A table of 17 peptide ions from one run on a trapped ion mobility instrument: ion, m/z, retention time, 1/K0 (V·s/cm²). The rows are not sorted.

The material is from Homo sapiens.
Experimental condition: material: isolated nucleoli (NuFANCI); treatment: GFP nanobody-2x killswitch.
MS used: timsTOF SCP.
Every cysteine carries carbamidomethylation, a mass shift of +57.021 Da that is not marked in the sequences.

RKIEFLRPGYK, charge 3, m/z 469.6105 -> 1/K0 0.754, RT 20.0 min
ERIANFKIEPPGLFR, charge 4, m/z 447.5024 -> 1/K0 0.794, RT 41.3 min
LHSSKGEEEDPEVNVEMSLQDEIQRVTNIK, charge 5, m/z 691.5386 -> 1/K0 0.944, RT 50.1 min
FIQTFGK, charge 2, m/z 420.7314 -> 1/K0 0.763, RT 24.7 min
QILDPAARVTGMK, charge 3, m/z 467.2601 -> 1/K0 0.818, RT 30.0 min
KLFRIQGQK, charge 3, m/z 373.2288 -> 1/K0 0.692, RT 15.5 min
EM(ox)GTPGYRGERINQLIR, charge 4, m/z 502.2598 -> 1/K0 0.851, RT 26.4 min
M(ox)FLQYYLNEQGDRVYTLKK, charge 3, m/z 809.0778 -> 1/K0 0.982, RT 39.0 min
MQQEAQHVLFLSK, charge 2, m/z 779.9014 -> 1/K0 1.044, RT 31.6 min
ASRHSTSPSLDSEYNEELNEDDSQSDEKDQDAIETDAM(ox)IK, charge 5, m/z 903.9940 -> 1/K0 1.054, RT 30.3 min
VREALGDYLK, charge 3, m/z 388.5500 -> 1/K0 0.710, RT 27.1 min
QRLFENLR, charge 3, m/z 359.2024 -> 1/K0 0.705, RT 24.8 min
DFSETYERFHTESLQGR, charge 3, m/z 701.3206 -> 1/K0 0.896, RT 31.6 min
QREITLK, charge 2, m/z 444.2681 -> 1/K0 0.787, RT 14.0 min
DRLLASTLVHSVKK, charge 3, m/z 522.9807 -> 1/K0 0.837, RT 26.7 min
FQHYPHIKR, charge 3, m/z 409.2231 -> 1/K0 0.748, RT 12.8 min
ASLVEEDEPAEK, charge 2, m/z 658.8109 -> 1/K0 0.912, RT 18.9 min